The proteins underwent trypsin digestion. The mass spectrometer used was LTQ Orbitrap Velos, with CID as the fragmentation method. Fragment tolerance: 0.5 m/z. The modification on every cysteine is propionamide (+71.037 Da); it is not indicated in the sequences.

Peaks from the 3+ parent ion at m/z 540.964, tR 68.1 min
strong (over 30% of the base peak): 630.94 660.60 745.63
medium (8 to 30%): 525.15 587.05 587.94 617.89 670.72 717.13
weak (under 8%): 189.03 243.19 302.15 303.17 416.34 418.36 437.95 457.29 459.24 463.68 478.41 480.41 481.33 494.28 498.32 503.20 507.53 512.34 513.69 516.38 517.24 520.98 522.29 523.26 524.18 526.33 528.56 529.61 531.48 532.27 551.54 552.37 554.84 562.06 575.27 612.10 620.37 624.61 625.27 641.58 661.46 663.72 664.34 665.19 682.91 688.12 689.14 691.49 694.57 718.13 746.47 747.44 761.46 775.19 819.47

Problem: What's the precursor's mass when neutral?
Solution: Take the m/z, subtract 1.00728, multiply what remains by 3, and you get 1619.870 Da.

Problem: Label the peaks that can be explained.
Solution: y10^2+ 587.05 | y12^2+ +IF 717.13 | y13^2+ +G 745.63 | b2 +MG 189.03 | b3 +I 302.15 | y11^2+ or y5 660.60

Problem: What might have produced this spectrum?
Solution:
- MGIFNAIITIEDRK (99%)

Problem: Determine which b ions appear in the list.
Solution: b2 and b3.

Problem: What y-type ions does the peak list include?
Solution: y10, y12 and y13.

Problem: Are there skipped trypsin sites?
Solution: Uncut after R13; total 1.